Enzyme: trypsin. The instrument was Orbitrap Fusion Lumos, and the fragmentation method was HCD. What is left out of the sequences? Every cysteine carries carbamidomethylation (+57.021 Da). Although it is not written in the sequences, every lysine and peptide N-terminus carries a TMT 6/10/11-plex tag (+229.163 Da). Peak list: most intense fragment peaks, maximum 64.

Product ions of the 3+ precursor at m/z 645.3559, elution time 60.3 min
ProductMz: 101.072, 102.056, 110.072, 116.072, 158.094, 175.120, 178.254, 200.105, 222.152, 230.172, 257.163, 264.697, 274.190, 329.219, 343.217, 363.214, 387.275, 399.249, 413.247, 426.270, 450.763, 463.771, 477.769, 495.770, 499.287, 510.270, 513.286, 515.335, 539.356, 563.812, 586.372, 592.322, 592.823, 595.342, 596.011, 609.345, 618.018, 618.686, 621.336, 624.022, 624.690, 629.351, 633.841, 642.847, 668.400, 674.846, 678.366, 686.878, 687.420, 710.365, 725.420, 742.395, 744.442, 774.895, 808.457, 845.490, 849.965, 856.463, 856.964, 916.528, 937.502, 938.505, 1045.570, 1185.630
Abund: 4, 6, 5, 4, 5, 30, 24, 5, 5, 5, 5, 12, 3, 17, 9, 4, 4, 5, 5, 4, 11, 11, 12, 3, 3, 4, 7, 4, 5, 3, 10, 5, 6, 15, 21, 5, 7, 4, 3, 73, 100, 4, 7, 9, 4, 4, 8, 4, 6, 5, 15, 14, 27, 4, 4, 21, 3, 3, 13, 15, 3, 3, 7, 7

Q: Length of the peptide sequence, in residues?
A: It contains 16 residues.

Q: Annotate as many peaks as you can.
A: 175.120: y1 +R, 274.190: y2 +V, 387.275: y3 +I, 515.335: y4 +Q, 586.372: y5 +A, 687.420: y6 +T, 744.442: y7 +G, 845.490: y8 +T, 916.528: y9 +A, 1045.570: y10 +E, 222.152: b2++ +GR, 343.217: b4++ +IE, 674.846: b11++, 710.365: b12++ +A, 158.094: y1-NH3, 257.163: y2-NH3, 1185.630: y12-CH4SO, 426.270: b2-NH3, 539.356: b3-NH3, 668.400: b4-NH3, 725.420: b5-NH3, 363.214: b5-NH3++, 624.022: precursor-CH4SO+++, 101.072: Q immonium, 102.056: E immonium, 230.172: cleaved tag

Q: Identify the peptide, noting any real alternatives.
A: GRIEGM(ox)EATGTAQIVR (very strong)

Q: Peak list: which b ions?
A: b2, b4, b11 and b12.

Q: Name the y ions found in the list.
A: y1, y2, y3, y4, y5, y6, y7, y8, y9 and y10.